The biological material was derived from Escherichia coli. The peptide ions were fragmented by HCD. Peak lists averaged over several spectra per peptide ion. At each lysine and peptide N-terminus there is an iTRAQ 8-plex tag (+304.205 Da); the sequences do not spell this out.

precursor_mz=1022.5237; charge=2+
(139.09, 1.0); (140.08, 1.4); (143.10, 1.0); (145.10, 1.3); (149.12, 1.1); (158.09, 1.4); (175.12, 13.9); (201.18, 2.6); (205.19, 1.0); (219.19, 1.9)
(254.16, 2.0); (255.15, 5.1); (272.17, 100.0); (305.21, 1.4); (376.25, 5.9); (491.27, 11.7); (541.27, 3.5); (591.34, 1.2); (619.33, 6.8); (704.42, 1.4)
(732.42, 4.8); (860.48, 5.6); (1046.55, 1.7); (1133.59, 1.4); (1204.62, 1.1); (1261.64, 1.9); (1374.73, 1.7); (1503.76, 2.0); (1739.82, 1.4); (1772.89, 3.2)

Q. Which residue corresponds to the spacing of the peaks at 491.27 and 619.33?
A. Gap 128.06: glutamine (Q), residue mass 128.06.

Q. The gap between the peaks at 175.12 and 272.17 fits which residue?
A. Spacing 97.05 -> proline (P), residue mass 97.05.

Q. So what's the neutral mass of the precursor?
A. 2043.033 Da [(m/z − 1.00728) × 2].

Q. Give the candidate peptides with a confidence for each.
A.
1. ADQIQWSAGIEPGDPR, probability 99%

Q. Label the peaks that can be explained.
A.
ion	m/z
y1-NH3	158.09
y1	175.12
y2-H2O	254.16
y2-NH3	255.15
y2	272.17
tag ion	305.21
b1	376.25
b2	491.27
y5	541.27
a3	591.34
b3	619.33
a4	704.42
b4	732.42
b5	860.48
b6	1046.55
b7	1133.59
b8	1204.62
b9	1261.64
b10	1374.73
b11	1503.76
b14	1772.89

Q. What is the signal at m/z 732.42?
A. The annotation at m/z 732.42 is b4, which stands for the first 4 residues (ADQI), charge 1+.

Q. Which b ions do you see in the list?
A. b1, b2, b3, b4, b5, b6, b7, b8, b9, b10, b11 and b14.

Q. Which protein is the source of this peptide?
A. Isocitrate lyase (aceA, P0A9G6), residues 131 to 146.